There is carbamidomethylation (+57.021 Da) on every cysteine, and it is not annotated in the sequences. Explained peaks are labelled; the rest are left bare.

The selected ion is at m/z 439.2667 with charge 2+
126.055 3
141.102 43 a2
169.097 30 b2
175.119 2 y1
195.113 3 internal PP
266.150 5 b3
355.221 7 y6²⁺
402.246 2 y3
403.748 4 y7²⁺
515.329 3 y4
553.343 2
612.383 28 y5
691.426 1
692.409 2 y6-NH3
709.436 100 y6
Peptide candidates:
- APPPLVQR (prob. 99%)
Elemental formula: C40H68N12O10
Precursor mass error: +0.8 ppm
Protein's organism: Homo sapiens
Order taken from the database: V6-Q7

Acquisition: The sample is from Homo sapiens. Protease used: trypsin. Fragmentation used: HCD.